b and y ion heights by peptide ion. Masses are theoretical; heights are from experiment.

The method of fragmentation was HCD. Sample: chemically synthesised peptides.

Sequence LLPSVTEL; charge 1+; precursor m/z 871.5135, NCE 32
227.175=15 b2
261.145=5 y2
324.228=3 b3
362.192=14 y3
411.260=4 b4
461.261=5 y4
510.329=4 b5
548.293=2 y5
611.376=3 b6
645.345=100 y6
740.419=8 b7
758.429=5 y7

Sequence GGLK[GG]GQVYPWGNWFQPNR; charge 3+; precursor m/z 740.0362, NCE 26
175.119=5 y1
228.134=3 b3
289.162=2 y2
331.174=2 y5++
377.714=3 b7++
386.215=61 y3
424.214=4 y6++
459.246=5 b8++
470.272=17 b4
481.236=2 y7++
507.772=4 b9++
514.273=27 y4
527.294=9 b5
600.812=3 b10++
602.786=2 y9++
629.322=3 b11++
651.312=100 y10++
655.352=13 b6
661.342=58 y5
686.344=5 b12++
732.844=34 y11++
754.421=53 b7
779.383=7 b13++
847.421=18 y6
852.918=2 b14++
874.918=1 y14++
916.947=2 b15++
917.484=58 b8
961.464=14 y7
995.987=4 y15++
1014.537=2 b9
1018.485=40 y8
1200.616=5 b10
1204.565=12 y9
1257.637=4 b11
1301.617=39 y10
1371.680=5 b12
1464.681=1 y11

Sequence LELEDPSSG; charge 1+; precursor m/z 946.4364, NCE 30
163.071=2 y2
243.134=56 b2
250.103=6 y3
347.156=100 y4
356.218=16 b3
462.183=25 y5
485.261=10 b4
591.226=3 y6
600.288=16 b5
704.310=4 y7
784.372=4 b7
871.404=3 b8

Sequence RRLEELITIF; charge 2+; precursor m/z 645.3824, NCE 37
166.086=21 y1
279.170=17 y2
313.210=2 b2
342.693=98 b5++
399.235=85 b6++
426.294=2 b3
455.777=79 b7++
506.301=100 b8++
555.336=8 b4
562.843=22 b9++
684.379=10 b5
797.463=28 b6
910.547=15 b7
977.555=9 y8
1011.595=5 b8
1124.679=2 b9

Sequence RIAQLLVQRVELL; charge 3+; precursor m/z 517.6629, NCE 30
132.102=18 y1
235.148=4 b4++
245.186=11 y2
291.690=6 b5++
341.230=2 b3
469.288=31 b4
539.846=13 b9++
582.372=52 b5
589.380=6 b10++
629.398=7 y5
653.901=100 b11++
695.456=25 b6
710.443=53 b12++
757.457=27 y6
794.525=3 b7
856.525=43 y7
969.609=7 y8

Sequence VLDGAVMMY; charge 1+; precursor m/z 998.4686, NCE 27
182.081=2 y1
213.160=6 b2
313.122=25 y2
328.187=15 b3
385.208=7 b4
444.162=11 y3
456.245=100 b5
543.231=5 y4
555.314=71 b6
686.354=45 b7
817.395=11 b8

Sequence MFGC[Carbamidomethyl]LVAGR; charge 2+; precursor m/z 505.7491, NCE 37
175.119=8 y1
232.140=6 y2
279.116=10 b2
303.178=16 y3
336.138=6 b3
338.184=1 y6++
402.246=24 y4
515.330=24 y5
675.361=16 y6
732.382=100 y7
879.451=29 y8

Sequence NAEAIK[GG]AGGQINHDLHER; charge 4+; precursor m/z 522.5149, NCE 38
175.119=34 y1
186.087=47 b2
221.114=3 y3++
277.656=4 y4++
304.162=16 y2
315.130=27 b3
371.198=4 b6++
386.167=20 b4
403.699=19 y6++
441.220=27 y3
460.720=20 y7++
499.251=8 b5
517.262=18 y8++
530.269=11 y13+++
554.305=57 y4
595.299=4 b16+++
609.802=25 y10++
638.313=96 y11++
669.331=52 y5
673.832=100 y12++
794.901=34 y13++
806.390=47 y6
920.433=58 y7
1033.517=22 y8
1275.619=8 y11
1346.656=6 y12

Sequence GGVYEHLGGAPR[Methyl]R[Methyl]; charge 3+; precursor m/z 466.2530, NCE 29
115.050=1 b2
189.135=8 y1
214.119=12 b3
321.196=17 y6++
377.738=22 y7++
446.267=60 y8++
456.304=1 y3
510.789=59 y9++
592.320=100 y10++
641.384=5 y6
641.854=7 y11++
643.283=1 b6
754.468=3 y7

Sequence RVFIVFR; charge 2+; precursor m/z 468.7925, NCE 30
175.119=100 y1
256.177=5 b2
322.187=8 y2
403.245=9 b3
421.256=9 y3
516.329=41 b4
615.398=86 b5
681.408=59 y5
762.466=51 b6
780.477=62 y6

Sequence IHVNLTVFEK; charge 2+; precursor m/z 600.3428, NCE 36
147.113=24 y1
251.150=100 b2
276.155=15 y2
350.219=23 b3
423.224=41 y3
464.262=10 b4
522.292=13 y4
543.801=39 y9++
577.346=6 b5
623.340=12 y5
678.393=5 b6
736.424=7 y6
777.462=5 b7
850.467=26 y7
949.535=31 y8
1086.594=2 y9